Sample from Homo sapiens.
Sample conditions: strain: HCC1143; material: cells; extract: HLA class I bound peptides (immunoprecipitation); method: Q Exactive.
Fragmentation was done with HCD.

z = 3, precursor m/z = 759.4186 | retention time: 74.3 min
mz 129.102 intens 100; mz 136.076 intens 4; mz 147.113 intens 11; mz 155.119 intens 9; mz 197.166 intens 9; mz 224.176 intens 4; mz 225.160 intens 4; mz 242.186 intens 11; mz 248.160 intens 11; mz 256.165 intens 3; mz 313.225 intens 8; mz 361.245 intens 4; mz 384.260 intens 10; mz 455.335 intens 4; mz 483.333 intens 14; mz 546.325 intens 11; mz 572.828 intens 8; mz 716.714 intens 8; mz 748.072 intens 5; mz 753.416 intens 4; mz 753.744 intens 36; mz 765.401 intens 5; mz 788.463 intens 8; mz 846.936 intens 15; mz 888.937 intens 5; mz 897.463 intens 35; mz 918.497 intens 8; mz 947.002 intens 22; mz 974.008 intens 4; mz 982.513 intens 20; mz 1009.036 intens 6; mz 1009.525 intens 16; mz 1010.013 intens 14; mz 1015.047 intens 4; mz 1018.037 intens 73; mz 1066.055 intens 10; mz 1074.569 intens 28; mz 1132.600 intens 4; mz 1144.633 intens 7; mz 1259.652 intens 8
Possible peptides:
1. KLAAVTYNGVDNNKNKGQLTK, firm
Theoretical neutral mass: 2275.2284 Da
Mass error: +2.4 ppm
Matched intensity: 94%
Protein match: Septin-7 (SEPTIN7, Q16181)
Residues: 313-333
Taxon: Homo sapiens
Residues whose order the peaks leave open: N8-G9, N12-K14, N15-K16, G17-Q18
Fragment annotation:
y1-H2O	129.102
imm(Y)	136.076
y1	147.113
b2-H2O	224.176
b2-NH3	225.160
b2	242.186
y2	248.160
int. LAA	256.165
b3	313.225
y3	361.245
b4	384.260
a5	455.335
b5	483.333
y5	546.325
y10²⁺	572.828
y20³⁺	716.714
p-H2O³⁺	753.416
p-NH3³⁺	753.744
y14²⁺	765.401
y7	788.463
y15²⁺	846.936
y16-NH3²⁺	888.937
y16²⁺	897.463
b9	918.497
y17²⁺	947.002
y18-NH3²⁺	974.008
y18²⁺	982.513
y19-H2O²⁺	1009.036
y19-NH3²⁺	1009.525
b19²⁺	1015.047
y19²⁺	1018.037
y20-NH3²⁺	1066.055
y20²⁺	1074.569
b11	1132.600
y10	1144.633
y11	1259.652